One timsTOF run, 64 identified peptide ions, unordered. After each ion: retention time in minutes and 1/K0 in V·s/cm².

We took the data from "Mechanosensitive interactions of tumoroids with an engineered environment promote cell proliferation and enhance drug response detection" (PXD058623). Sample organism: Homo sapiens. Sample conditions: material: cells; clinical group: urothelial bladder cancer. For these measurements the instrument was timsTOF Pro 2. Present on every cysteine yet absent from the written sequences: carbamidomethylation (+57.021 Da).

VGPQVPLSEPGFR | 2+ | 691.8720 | 27.7 min | 0.951
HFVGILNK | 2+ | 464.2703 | 17.0 min | 0.785
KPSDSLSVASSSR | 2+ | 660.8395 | 9.3 min | 0.904
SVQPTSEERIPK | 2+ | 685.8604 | 10.1 min | 0.956
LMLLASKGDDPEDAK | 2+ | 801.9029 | 20.6 min | 1.052
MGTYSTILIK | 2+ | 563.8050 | 27.6 min | 0.863
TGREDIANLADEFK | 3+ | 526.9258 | 28.4 min | 0.773
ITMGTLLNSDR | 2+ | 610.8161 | 19.6 min | 0.884
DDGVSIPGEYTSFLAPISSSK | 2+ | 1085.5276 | 39.1 min | 1.169
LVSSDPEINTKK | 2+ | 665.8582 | 9.4 min | 0.938
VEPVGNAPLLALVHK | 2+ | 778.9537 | 32.8 min | 1.055
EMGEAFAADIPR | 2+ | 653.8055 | 28.9 min | 0.931
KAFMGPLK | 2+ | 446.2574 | 14.6 min | 0.793
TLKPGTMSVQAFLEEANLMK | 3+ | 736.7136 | 39.6 min | 0.970
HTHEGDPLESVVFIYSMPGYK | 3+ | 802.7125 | 36.4 min | 1.014
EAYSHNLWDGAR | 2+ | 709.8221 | 17.9 min | 0.956
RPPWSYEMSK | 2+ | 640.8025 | 18.7 min | 0.878
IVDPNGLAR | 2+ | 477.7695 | 14.8 min | 0.784
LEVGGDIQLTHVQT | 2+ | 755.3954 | 28.5 min | 1.000
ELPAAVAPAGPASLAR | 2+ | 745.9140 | 26.9 min | 0.987
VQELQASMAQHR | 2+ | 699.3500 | 11.4 min | 0.962
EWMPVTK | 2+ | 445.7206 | 19.6 min | 0.791
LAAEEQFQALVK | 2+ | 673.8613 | 30.2 min | 0.943
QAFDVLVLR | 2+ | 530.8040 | 33.9 min | 0.830
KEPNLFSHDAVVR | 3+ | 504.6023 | 16.9 min | 0.798
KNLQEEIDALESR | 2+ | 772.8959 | 28.0 min | 0.995
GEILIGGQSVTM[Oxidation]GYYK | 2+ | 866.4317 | 28.1 min | 1.127
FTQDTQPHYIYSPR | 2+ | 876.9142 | 17.1 min | 1.059
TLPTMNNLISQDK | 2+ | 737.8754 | 29.2 min | 0.972
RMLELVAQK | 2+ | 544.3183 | 16.8 min | 0.847
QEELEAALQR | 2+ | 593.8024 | 19.7 min | 0.873
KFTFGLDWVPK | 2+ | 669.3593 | 34.8 min | 0.984
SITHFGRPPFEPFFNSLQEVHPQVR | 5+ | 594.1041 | 34.2 min | 0.879
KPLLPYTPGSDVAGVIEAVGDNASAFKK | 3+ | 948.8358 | 37.4 min | 1.152
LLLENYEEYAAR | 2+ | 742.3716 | 30.6 min | 1.021
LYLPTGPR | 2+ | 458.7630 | 22.7 min | 0.763
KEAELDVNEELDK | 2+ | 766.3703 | 16.5 min | 0.969
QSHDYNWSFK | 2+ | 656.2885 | 18.9 min | 0.920
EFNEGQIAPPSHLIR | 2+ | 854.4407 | 25.1 min | 1.064
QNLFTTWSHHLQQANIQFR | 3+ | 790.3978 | 33.3 min | 0.951
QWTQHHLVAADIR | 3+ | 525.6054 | 15.3 min | 0.844
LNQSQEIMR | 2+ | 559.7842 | 12.1 min | 0.841
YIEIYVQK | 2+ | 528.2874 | 23.3 min | 0.837
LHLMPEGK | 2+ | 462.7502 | 14.0 min | 0.813
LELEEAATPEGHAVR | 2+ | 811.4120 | 17.2 min | 1.026
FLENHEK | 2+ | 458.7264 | 7.0 min | 0.778
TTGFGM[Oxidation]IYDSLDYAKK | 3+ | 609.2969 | 29.8 min | 0.834
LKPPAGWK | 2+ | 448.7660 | 13.5 min | 0.772
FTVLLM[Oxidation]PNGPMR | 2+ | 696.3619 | 31.6 min | 0.940
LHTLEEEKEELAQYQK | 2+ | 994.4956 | 19.6 min | 1.138
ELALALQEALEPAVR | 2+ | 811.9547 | 38.4 min | 1.094
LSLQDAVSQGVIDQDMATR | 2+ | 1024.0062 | 33.3 min | 1.158
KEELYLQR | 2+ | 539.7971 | 12.7 min | 0.830
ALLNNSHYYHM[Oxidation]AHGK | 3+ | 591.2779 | 9.1 min | 0.821
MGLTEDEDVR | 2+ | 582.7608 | 15.7 min | 0.872
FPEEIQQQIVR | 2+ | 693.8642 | 25.9 min | 0.949
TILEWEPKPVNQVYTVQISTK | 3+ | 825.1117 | 32.5 min | 0.927
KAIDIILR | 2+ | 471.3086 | 22.2 min | 0.793
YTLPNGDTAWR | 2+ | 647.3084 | 25.0 min | 0.899
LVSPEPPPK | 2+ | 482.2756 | 11.9 min | 0.762
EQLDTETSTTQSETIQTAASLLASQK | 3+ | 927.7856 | 35.3 min | 1.091
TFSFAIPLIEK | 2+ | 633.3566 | 40.1 min | 0.890
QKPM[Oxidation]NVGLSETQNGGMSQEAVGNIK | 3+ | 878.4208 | 18.3 min | 0.946
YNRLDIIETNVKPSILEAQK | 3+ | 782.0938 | 29.2 min | 0.930